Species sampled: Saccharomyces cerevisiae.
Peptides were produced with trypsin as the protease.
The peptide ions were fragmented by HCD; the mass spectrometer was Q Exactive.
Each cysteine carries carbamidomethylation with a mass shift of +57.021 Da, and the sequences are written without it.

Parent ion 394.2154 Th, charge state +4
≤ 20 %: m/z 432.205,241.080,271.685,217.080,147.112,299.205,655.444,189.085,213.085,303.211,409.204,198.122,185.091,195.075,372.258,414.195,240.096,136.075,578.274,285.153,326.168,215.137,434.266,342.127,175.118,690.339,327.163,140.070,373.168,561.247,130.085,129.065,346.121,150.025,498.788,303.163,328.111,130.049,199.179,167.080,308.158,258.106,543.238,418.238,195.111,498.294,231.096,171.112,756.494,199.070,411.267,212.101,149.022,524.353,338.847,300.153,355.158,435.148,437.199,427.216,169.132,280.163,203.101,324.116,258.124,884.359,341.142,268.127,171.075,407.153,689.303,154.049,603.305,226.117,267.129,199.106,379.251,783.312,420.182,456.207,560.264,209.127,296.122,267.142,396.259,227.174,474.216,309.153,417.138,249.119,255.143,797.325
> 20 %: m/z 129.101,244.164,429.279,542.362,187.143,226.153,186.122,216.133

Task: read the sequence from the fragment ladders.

From precursor m/z 394.2154 and charge 4+, the neutral mass comes to 1572.832 Da.

Beginning at water plus a proton (19.018), read the y ions from the C-terminus:
y1 147.112: +128.094 = K
y2 244.164: +97.052 = P
y3 372.258: +128.094 = K
y4 429.279: +57.021 = G
y5 542.362: +113.083 = L/I
y6 655.444: +113.082 = L/I
y7 756.494: +101.050 = T
Intact peptide (MH+) less the final y ion: 817.35 = an unresolved gap

b-ion series, N-terminus onward, starting at 1.007 (a proton):
b2 216.133: +215.126 = a gap consistent with K + S
b3 303.163: +87.030 = S
b4 432.205: +129.042 = E
b5 561.247: +129.042 = E
b6 689.303: +128.056 = Q

Joining the ladders at b 689.303 and y 756.494: 129.05 = E

That gives [215.126]SEEQETLLGKPK; these steps do not settle the rest. Any L could be I.

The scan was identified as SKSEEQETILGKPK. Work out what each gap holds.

Gap 215.126 -> SK (215.127)
The whole peptide comes to 1572.836 Da, against 1572.832 measured.

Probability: 0.99
Annotated peaks: y1-18 = 129.101 | y1-17 = 130.085 | y1 = 147.112 | int LG = 171.112 | int GK = 186.122 | int TI-28 = 187.143 | int SE-28 = 189.085 | b2-18 = 198.122 | int SE-18 = 199.070 | b2-17 = 199.106 | int IL-28 = 199.179 | int ET-28 = 203.101 | int ET-18 = 213.085 | int TI = 215.137 | b2 = 216.133 | int SE = 217.080 | y2-18 = 226.153 | int IL = 227.174 | int ET = 231.096 | int EQ-18 = 240.096 | y2 = 244.164 | int EQ = 258.106 | y5^2 = 271.685 | b3-18 = 285.153 | int LGK = 299.205 | b3 = 303.163 | int SEE-18 = 328.111 | int SEE = 346.121 | y3 = 372.258 | int LGKP = 396.259 | y4-18 = 411.267 | b4-18 = 414.195 | y4 = 429.279 | b4 = 432.205 | y8-18^2 = 434.266 | int KSEE = 474.216 | y9-18^2 = 498.294 | y9-17^2 = 498.788 | y5 = 542.362 | b5-18 = 543.238 | b5 = 561.247 | y6 = 655.444 | b6 = 689.303 | y7 = 756.494